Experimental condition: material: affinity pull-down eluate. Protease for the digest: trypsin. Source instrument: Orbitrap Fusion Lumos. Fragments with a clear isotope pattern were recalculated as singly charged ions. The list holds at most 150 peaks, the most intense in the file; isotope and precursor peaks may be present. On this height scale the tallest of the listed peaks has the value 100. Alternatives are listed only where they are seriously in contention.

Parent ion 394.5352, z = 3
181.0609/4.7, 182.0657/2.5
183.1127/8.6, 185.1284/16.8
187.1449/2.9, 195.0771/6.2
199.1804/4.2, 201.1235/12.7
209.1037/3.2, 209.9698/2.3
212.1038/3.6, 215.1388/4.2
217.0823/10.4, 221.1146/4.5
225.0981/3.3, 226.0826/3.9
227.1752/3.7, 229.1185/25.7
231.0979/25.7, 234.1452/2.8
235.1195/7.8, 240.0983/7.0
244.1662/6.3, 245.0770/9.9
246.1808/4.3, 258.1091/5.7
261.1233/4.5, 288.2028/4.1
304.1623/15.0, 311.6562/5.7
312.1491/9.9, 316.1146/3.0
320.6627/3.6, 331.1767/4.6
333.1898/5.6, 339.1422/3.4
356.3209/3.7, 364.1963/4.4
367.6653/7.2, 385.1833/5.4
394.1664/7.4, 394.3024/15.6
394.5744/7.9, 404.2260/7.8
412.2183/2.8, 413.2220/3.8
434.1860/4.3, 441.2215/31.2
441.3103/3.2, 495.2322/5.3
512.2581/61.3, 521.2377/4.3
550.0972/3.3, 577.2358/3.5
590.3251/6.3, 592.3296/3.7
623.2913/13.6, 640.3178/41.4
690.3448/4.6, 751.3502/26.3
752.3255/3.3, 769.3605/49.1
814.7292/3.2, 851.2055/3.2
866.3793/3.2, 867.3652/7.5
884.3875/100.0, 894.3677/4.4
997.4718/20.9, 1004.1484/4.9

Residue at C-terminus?
R (arginine).

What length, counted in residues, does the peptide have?
Its length is 10 residues.

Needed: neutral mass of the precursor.
First m/z − 1.00728, then × 3: 1180.584 Da.

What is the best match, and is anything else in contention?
{"AILDEQAHER": "99%"}

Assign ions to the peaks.
* 185.1284 = b(2)
* 199.1804 = IL-CO internal
* 201.1235 = LD-CO internal
* 209.1037 = AH internal
* 217.0823 = DE-CO internal
* 221.1146 = y(3)²⁺
* 227.1752 = IL internal
* 229.1185 = LD internal
* 240.0983 = EQ-H2O internal
* 245.0770 = DE internal
* 258.1091 = EQ internal
* 304.1623 = y(2)
* 311.6562 = y(5)-H2O²⁺
* 312.1491 = y(5)-NH3²⁺
* 320.6627 = y(5)²⁺
* 385.1833 = y(6)²⁺
* 434.1860 = y(7)-NH3²⁺
* 441.2215 = y(3)
* 495.2322 = y(4)-NH3
* 512.2581 = y(4)
* 623.2913 = y(5)-NH3
* 640.3178 = y(5)
* 751.3502 = y(6)-H2O
* 769.3605 = y(6)
* 866.3793 = y(7)-H2O
* 867.3652 = y(7)-NH3
* 884.3875 = y(7)
* 997.4718 = y(8)

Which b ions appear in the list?
b2.

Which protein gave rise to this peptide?
Uncharacterized protein YPR084W (YPR084W, Q06821), residues 61 to 70.

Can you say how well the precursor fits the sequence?
The m/z should be 394.5352 in theory, so the error is +0.1 ppm.